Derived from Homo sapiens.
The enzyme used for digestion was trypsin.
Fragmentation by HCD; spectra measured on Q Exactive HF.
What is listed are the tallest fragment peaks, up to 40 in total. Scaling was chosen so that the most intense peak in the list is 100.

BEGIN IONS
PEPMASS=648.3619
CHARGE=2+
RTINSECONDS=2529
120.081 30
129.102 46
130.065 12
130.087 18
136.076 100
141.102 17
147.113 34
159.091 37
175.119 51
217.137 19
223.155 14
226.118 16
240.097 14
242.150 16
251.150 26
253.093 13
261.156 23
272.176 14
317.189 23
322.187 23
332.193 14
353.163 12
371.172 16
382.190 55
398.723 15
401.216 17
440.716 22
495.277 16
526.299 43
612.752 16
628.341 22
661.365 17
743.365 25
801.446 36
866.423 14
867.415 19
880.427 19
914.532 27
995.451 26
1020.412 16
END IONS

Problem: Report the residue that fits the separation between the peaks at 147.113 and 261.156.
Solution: The gap is 114.043, which matches asparagine (N), residue mass 114.043.

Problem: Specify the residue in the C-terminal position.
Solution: Lysine (K)

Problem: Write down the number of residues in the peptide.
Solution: Length: 11 residues.

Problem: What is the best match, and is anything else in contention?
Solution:
* MLHLLQDLANK [99%]

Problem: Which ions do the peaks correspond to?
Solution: y_1 (147.113) | y_2 (261.156) | y_3 (332.193) | y_7 (801.446) | y_8 (914.532) | y_9^2 (526.299) | b_3 (382.190) | b_4 (495.277) | y_1-H2O (129.102) | y_1-NH3 (130.087) | a_2 (217.137)

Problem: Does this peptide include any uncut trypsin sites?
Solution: Missed cleavages: none.

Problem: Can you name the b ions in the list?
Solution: b3 and b4.

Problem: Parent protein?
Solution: Isoleucine--tRNA ligase, mitochondrial (IARS2, Q9NSE4), residues 759 to 769.

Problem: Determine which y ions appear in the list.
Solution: y1, y2, y3, y7, y8 and y9.